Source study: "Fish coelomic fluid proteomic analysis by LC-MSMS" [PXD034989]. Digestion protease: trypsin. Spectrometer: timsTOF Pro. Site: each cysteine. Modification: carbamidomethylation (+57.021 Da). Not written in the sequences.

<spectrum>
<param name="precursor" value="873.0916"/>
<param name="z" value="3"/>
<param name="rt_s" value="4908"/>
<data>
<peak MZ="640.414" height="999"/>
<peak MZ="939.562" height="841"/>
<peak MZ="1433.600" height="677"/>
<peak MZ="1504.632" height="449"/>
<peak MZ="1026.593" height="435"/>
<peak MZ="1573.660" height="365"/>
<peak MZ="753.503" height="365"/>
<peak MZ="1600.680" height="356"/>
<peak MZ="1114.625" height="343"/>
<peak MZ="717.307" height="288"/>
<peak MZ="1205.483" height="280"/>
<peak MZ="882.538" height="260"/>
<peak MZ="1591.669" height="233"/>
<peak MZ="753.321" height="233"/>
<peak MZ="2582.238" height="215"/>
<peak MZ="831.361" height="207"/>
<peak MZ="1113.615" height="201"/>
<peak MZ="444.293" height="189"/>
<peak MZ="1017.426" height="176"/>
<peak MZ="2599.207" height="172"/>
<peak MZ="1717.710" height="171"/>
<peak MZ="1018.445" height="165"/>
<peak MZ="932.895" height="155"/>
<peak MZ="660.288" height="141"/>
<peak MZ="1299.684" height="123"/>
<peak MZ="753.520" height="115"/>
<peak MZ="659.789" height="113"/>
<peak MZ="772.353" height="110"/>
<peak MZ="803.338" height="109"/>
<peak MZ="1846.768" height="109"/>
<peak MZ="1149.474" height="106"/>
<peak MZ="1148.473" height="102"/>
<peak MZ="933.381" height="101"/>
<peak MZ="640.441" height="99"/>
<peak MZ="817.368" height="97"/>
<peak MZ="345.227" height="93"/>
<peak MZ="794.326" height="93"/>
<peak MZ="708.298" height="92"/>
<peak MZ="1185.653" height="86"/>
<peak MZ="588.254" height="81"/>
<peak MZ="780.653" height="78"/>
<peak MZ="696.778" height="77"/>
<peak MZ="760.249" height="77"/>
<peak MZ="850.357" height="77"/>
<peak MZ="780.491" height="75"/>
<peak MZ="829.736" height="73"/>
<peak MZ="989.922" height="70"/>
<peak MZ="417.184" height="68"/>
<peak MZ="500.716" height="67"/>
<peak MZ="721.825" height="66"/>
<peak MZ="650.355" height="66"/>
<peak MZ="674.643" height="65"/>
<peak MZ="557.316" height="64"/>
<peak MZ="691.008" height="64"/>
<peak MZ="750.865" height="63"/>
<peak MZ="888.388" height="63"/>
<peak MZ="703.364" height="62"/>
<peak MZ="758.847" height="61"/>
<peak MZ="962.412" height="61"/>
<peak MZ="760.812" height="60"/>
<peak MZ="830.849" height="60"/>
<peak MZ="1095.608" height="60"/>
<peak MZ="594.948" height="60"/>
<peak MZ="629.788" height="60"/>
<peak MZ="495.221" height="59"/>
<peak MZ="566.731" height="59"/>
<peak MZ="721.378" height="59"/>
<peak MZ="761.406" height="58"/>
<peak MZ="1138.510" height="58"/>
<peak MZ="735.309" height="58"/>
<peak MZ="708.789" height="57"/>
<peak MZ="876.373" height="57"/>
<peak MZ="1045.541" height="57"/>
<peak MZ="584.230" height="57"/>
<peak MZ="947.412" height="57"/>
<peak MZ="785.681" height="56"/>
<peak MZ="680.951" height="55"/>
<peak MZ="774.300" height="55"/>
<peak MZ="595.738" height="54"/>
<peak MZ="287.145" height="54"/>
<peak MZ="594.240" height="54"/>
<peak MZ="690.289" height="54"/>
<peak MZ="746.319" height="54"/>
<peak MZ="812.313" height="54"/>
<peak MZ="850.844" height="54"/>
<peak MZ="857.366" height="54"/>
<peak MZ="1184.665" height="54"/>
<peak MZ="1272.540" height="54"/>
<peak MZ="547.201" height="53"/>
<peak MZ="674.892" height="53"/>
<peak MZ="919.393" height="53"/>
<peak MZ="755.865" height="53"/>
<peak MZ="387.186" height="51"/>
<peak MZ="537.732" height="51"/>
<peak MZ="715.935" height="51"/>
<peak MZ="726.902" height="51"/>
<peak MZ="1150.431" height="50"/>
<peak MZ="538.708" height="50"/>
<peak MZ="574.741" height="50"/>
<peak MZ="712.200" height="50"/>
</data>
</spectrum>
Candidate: NSFSHDISEMGLDASSGELPVVGIR, probability 0.99
Modified residues: none | Mass error: +1.5 ppm | Intensity explained: 58% | Order not shown by the fragments: N1-S8, P20-V21, G23-R25
What each peak is: 345.227 y3 | 387.186 int(LDAS) | 444.293 y4 | 557.316 y11^2 | 574.741 b10^2 | 594.240 b11-H2O^2 | 640.414 y6 | 650.355 y13^2 | 659.789 b12^2 | 660.288 b12^2 M+1 | 708.298 b13-H2O^2 | 708.789 b13-NH3^2 | 717.307 b13^2 | 726.902 y15-NH3^2 | 753.503 y7 | 830.849 b16-H2O^2 | 882.538 y8 | 888.388 b8 | 932.895 b18^2 | 939.562 y9 | 1017.426 b9 | 1026.593 y10 | 1095.608 y11-H2O | 1113.615 y11 | 1148.473 b10 | 1149.474 b10 M+1 | 1184.665 y12 | 1205.483 b11 | 1299.684 y13 | 1433.600 b13 | 1504.632 b14 | 1573.660 b15-H2O | 1591.669 b15 | 1717.710 b17-H2O | 1846.768 b18-H2O